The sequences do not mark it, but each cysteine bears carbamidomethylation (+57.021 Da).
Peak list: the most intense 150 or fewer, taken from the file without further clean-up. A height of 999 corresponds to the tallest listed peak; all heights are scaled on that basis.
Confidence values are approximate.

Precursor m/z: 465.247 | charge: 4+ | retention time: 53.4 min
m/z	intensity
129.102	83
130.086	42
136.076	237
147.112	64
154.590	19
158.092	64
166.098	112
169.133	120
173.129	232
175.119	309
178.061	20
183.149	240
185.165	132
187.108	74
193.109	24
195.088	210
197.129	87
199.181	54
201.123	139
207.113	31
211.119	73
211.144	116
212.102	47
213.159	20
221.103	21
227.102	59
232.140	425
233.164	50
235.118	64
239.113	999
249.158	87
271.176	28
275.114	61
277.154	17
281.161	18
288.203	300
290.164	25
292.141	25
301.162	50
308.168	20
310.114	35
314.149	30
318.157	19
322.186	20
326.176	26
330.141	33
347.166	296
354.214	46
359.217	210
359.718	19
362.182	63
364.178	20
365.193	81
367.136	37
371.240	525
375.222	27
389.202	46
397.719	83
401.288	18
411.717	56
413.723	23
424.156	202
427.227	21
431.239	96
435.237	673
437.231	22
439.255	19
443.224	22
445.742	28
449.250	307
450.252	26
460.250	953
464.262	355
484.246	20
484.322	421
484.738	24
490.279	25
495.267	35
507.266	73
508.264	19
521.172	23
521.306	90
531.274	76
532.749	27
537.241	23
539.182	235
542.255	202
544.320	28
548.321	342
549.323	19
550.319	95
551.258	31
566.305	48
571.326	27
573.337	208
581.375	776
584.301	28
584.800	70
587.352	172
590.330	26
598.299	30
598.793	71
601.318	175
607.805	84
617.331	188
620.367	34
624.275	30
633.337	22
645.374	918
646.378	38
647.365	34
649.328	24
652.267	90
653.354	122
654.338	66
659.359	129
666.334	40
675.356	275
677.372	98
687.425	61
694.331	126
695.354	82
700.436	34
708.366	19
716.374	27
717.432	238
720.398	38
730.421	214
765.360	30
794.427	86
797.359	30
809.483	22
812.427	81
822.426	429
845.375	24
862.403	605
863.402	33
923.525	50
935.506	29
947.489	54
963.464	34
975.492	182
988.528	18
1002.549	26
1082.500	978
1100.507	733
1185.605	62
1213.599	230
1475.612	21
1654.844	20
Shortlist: {"HTPLIDGHNDLPIM[+15.9949]LR": "99%"}
PTMs: oxidation on M14 | Matched intensity: 44% | Backbone bonds with an ion: 8 of 15 | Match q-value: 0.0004 | Species: Sordaria macrospora | Neutral mass: 1856.959 Da
Labelled peaks: 175.119 [y1] | 288.203 [y2] | 435.237 [y3] | 548.321 [y4] | 645.374 [y5] | 239.113 [b2] | 449.250 [b4] | 1100.507 [b10] | 1213.599 [b11] | 158.092 [y1-NH3] | 271.176 [y2-NH3] | 371.240 [y3-CH4SO] | 484.322 [y4-CH4SO] | 581.375 [y5-CH4SO] | 809.483 [y7-CH4SO] | 923.525 [y8-CH4SO] | 221.103 [b2-H2O] | 318.157 [b3-H2O] | 431.239 [b4-H2O] | 544.320 [b5-H2O] | 716.374 [b7-H2O] | 1082.500 [b10-H2O] | 598.299 [b11-H2O 2+] | 598.793 [b11-NH3 2+] | 211.119 [a2] | 308.168 [a3] | 1185.605 [a11] | 310.114 [int DGH] | 367.136 [int HND] | 424.156 [int DGHN] | 439.255 [int PLID] | 633.337 [int PLIDGH] | 450.252 [b4 isotope] | 549.323 [y4 isotope] | 646.378 [y5 isotope]

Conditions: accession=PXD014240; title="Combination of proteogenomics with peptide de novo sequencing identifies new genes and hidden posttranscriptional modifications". The biological source of the sample is Sordaria macrospora. Recorded for this sample: strain: R19027 (wild type); genotype: wild type; genome: PRJNA391581; material: mycelium; time: 7 days; medium: BMM liquid medium; method: trypsin digestion, pH 8. Proteolytic enzyme: trypsin.